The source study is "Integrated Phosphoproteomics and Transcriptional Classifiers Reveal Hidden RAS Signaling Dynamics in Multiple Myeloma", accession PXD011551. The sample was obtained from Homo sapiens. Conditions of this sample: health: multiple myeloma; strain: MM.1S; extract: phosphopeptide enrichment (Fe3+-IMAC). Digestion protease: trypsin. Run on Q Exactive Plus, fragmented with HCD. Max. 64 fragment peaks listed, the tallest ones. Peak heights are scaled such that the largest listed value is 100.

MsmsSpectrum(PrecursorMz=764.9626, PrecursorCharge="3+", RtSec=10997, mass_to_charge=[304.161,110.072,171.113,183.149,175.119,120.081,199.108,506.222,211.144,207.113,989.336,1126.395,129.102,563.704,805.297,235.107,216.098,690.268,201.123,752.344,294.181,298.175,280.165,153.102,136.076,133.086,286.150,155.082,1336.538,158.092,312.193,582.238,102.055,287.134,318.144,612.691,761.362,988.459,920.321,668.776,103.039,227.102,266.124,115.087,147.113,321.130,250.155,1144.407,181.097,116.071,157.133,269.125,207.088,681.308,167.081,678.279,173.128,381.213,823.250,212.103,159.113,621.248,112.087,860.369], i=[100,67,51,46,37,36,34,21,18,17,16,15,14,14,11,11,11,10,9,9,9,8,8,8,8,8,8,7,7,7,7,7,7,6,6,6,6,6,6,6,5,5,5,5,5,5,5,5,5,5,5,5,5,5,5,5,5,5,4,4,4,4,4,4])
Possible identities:
1. TPLSFTNPLHS(+79.97)DDS(+79.97)DSDER | 85%
2. TPLSFT(+79.97)NPLHSDDS(+79.97)DSDER | 5%
Modified residues: phosphorylation on S11 and phosphorylation on S14 | Calculated mass: 2291.8621 Da | Error: +1.7 ppm | Intensity explained: 72% | Bond coverage: 6 of 18 | Observed mass: 2291.866 Da | Order not shown by the fragments: T1-P2, S4-S14, S16-D17
Peak identities (best match):
102.055  Imm-E
110.072  Imm-H
112.087  Imm-R-NH3
120.081  Imm-F
158.092  y(1)-NH3
171.113  a(2)
173.128  int. LS-CO
175.119  y(1)
181.097  b(2)-H2O
183.149  int. PL-CO
199.108  b(2)
201.123  int. LS
207.113  int. SF-CO
211.144  int. PL
212.103  int. NP
216.098  int. TN
235.107  int. SF
280.165  int. PLS-H2O
286.150  y(2)-H2O
287.134  y(2)-NH3
294.181  b(3)-H2O
298.175  int. PLS
304.161  y(2)
312.193  b(3)
381.213  b(4)-H2O
506.222  y(4)
612.691  y(10)-H3PO4++
621.248  y(5)
690.268  y(6)-H3PO4
805.297  y(7)-H3PO4
920.321  y(8)-H3PO4